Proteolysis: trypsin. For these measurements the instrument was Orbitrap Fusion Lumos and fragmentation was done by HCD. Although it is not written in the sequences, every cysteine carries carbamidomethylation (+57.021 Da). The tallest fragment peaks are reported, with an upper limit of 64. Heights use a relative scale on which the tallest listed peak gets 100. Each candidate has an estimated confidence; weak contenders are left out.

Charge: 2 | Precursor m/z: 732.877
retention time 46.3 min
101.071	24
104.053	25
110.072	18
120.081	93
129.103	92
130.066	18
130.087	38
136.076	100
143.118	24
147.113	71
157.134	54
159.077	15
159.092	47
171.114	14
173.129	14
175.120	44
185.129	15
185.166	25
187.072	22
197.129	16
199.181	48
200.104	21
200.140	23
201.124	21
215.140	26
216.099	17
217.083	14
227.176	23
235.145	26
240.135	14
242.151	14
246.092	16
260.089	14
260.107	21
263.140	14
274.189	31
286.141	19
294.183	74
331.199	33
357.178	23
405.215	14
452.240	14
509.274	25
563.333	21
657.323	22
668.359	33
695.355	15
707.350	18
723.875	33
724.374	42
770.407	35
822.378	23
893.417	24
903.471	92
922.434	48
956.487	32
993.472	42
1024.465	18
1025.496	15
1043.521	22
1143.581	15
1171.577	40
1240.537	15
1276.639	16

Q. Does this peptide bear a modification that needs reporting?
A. No.

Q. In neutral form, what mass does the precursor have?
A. (m/z − 1.00728) × 2 = 1463.739 Da.

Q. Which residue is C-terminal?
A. Lysine [K].

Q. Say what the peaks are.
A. y1+ at 147.113; y2+ at 294.183; y4+ at 509.274; y5+ at 695.355; y10++ at 668.359; b5+ at 657.323; b6+ at 770.407; b7+ at 956.487; b8+ at 1043.521; b9+ at 1171.577; y1-H2O+ at 129.103; y1-NH3+ at 130.087; y3-NH3+ at 405.215; a2+ at 215.140; a9+ at 1143.581; p-H2O++ at 723.875; p-NH3++ at 724.374; imm(Q) at 101.071; imm(F) at 120.081; imm(W) at 159.092

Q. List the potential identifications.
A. {"EIREEIWSQFK": "confident"}

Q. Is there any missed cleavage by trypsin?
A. missed=1; after R3.

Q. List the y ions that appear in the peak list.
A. y1, y2, y4, y5 and y10.

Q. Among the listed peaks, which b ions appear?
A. b5, b6, b7, b8 and b9.